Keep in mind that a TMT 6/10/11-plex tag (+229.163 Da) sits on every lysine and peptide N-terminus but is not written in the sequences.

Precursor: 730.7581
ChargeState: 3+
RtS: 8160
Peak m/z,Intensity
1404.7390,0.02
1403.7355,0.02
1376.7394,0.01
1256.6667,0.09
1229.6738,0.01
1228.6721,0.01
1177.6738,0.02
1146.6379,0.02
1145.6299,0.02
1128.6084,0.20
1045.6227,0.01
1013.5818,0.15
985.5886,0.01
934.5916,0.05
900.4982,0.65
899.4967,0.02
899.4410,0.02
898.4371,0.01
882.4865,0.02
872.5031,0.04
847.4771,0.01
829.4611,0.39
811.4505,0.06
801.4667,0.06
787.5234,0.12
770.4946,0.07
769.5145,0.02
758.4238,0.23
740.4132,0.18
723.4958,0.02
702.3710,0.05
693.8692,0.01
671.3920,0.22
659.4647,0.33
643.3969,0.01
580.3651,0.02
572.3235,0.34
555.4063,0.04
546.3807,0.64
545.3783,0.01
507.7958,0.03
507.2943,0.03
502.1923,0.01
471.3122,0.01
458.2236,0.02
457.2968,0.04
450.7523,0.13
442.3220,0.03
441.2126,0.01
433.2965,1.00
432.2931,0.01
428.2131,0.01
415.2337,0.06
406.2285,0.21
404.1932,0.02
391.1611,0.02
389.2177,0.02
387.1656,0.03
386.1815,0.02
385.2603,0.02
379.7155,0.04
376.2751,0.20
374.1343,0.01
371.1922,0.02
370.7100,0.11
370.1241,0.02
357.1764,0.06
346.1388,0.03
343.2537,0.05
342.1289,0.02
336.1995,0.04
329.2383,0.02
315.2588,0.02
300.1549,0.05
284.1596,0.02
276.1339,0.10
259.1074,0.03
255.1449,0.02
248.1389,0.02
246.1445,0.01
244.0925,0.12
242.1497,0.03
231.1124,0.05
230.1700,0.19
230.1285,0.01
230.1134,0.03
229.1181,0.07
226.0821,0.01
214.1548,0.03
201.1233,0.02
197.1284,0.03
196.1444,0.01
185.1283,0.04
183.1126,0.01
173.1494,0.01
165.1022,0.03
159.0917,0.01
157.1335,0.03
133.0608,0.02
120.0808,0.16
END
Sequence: LNDVSAALDQFQLLGK (prob. 0.99)
Mods: only the fixed ones
Elemental formula: C93[13C]8H166N22[15N]2O29
Explained intensity: 81%
Bond coverage: 15 of 15
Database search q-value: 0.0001
Organism: Drosophila melanogaster
Observed mass: 2189.252 Da
Peak annotations: 120.08 [Imm-F] | 157.13 [int. AL-CO] | 185.13 [int. AL] | 201.12 [int. LD-CO] | 214.15 [int. QL-CO] | 229.12 [int. LD] | 230.11 [int. SAA] | 230.17 [intact tag] | 242.15 [int. QL] | 244.09 [int. DQ] | 248.14 [int. QF-CO] | 276.13 [int. QF] | 300.15 [int. ALD] | 315.26 [a1] | 343.25 [b1] | 357.18 [int. LDQ] | 371.19 [int. AALD] | 376.28 [y1] | 389.22 [int. FQL] | 391.16 [int. DQF] | 404.19 [int. QFQ] | 428.21 [int. ALDQ] | 433.30 [y2] | 457.30 [b2] | 546.38 [y3] | 572.32 [b3] | 643.40 [a4] | 659.46 [y4] | 671.39 [b4] | 740.41 [b5-H2O] | 758.42 [b5] | 770.49 [y5-NH3] | 787.52 [y5] | 801.47 [a6] | 811.45 [b6-H2O] | 829.46 [b6] | 872.50 [a7] | 882.49 [b7-H2O] | 900.50 [b7] | 934.59 [y6] | 985.59 [a8] | 1013.58 [b8] | 1045.62 [y7-NH3] | 1128.61 [b9] | 1177.67 [y8] | 1228.67 [a10] | 1229.67 [a10 isotope] | 1256.67 [b10] | 1403.74 [b11] | 1404.74 [b11 isotope]

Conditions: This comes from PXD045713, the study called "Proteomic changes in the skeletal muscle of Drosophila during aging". The sample originates from Drosophila melanogaster. Sample conditions: run type: fraction series; strain: w1118; material: thorax (skeletal muscle), male; mixed conditions: age 1 week and 8 weeks; fraction: 6. The protease here was trypsin. Instrument and fragmentation method: Orbitrap Fusion, HCD.